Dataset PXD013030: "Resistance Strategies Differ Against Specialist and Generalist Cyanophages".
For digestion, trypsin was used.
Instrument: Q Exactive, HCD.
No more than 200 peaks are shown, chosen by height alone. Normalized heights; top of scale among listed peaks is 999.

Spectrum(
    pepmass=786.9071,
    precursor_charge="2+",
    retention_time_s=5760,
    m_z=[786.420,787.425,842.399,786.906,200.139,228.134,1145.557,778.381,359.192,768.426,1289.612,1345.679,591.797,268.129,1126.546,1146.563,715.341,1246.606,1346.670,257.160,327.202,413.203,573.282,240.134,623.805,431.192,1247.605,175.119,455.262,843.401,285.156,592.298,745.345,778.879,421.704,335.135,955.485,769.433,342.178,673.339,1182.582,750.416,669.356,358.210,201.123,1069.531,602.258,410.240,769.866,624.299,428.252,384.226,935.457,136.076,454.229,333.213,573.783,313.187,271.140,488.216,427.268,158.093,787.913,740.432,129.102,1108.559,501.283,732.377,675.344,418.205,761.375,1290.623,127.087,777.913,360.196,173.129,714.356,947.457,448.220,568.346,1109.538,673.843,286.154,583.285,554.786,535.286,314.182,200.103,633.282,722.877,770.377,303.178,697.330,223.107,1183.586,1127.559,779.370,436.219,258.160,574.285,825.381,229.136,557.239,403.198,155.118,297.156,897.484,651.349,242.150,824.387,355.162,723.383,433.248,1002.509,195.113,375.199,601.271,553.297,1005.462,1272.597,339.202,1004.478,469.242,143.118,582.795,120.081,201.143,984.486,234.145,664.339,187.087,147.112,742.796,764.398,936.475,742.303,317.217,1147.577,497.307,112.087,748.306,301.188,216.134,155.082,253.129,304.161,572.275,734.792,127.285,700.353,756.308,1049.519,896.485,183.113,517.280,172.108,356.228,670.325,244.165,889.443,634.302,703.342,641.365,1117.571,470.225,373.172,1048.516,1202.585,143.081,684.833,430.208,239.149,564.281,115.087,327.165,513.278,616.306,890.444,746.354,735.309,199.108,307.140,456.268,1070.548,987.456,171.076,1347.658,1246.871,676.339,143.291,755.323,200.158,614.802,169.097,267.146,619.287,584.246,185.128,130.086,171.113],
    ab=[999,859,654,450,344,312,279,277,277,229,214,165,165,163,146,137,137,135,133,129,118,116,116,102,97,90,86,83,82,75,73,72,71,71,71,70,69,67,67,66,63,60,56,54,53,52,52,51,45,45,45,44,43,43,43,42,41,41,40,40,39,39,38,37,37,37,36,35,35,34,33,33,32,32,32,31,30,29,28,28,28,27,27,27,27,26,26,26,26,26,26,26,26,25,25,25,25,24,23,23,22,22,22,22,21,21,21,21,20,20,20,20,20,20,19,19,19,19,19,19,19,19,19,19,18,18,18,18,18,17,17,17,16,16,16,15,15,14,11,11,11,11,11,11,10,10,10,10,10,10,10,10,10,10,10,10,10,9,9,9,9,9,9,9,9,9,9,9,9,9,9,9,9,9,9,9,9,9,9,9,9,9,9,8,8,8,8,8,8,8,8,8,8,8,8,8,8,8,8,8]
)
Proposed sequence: [+57.0215]-AVVTPTWKEEAER [0.50]
Ions assigned:
112.087 → immonium R-NH3
158.093 → y1-NH3
175.119 → y1
200.139 → a2
201.143 → a2 isotope
228.134 → b2
229.136 → b2 isotope
286.154 → y2-H2O
304.161 → y2
327.202 → b3
375.199 → y3
410.240 → b4-H2O
428.252 → b4
513.278 → int(PTWK)
535.286 → b9^2
564.281 → y9-H2O^2
573.282 → y9^2
573.783 → y9^2 isotope
574.285 → y9^2 2nd isotope
614.802 → y10-H2O^2
623.805 → y10^2
633.282 → y5
664.339 → y11-H2O^2
673.339 → y11^2
673.843 → y11^2 isotope
714.356 → y12-NH3^2
722.877 → y12^2
723.383 → y12^2 isotope
761.375 → y6
786.906 → precursor^2
947.457 → y7
1145.557 → y9
1146.563 → y9 isotope
1147.577 → y9 2nd isotope
1246.606 → y10
1247.605 → y10 isotope
1345.679 → y11